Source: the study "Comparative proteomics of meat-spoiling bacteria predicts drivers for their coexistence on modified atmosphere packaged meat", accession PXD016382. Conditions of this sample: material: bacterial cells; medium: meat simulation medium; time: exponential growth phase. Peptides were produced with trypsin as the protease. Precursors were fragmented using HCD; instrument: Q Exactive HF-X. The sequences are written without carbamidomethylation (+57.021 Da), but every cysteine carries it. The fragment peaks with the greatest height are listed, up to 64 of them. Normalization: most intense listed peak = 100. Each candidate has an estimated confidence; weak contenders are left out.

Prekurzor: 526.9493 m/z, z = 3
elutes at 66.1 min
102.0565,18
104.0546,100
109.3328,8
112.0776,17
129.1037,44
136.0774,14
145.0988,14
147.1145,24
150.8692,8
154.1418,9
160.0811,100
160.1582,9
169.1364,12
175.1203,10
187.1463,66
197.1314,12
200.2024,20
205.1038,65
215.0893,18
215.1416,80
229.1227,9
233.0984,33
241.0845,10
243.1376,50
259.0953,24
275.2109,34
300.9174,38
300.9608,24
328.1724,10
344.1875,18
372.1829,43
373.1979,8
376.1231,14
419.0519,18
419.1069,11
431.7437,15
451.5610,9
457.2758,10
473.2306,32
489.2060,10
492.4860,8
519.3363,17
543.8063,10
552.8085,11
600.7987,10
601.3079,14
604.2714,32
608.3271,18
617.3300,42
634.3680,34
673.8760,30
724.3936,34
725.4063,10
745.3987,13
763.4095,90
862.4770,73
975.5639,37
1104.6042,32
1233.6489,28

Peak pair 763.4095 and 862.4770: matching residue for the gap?
The separation is 99.0675, consistent with valine (V) at residue mass 99.0684.

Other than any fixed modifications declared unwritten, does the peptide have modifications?
No, none to report.

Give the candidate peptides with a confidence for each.
MTLEEIVEDMIKK
Estimated confidence: 0.99

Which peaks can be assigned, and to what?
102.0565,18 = imm E
104.0546,100 = imm M
109.3328,8 = none
112.0776,17 = none
129.1037,44 = y1-H2O+
136.0774,14 = none
145.0988,14 = none
147.1145,24 = y1+
150.8692,8 = none
154.1418,9 = none
160.0811,100 = none
160.1582,9 = none
169.1364,12 = none
175.1203,10 = none
187.1463,66 = int. TL-CO
197.1314,12 = int. TL-H2O
200.2024,20 = none
205.1038,65 = a2+
215.0893,18 = b2-H2O+
215.1416,80 = int. TL
229.1227,9 = int. VE
233.0984,33 = b2+
241.0845,10 = int. EE-H2O
243.1376,50 = int. LE
259.0953,24 = int. EE
275.2109,34 = y2+
300.9174,38 = none
300.9608,24 = none
328.1724,10 = b3-H2O+
344.1875,18 = int. TLE
372.1829,43 = int. LEE
373.1979,8 = none
376.1231,14 = int. EDM
419.0519,18 = none
419.1069,11 = none
431.7437,15 = y7++
451.5610,9 = none
457.2758,10 = none
473.2306,32 = int. TLEE
489.2060,10 = int. EDMI
492.4860,8 = none
519.3363,17 = y4+
543.8063,10 = y9-H2O++
552.8085,11 = y9++
600.7987,10 = none
601.3079,14 = none
604.2714,32 = b5+
608.3271,18 = y10-H2O++
617.3300,42 = y10++
634.3680,34 = y5+
673.8760,30 = y11++
724.3936,34 = y12++
725.4063,10 = none
745.3987,13 = y6-H2O+
763.4095,90 = y6+
862.4770,73 = y7+
975.5639,37 = y8+
1104.6042,32 = y9+
1233.6489,28 = y10+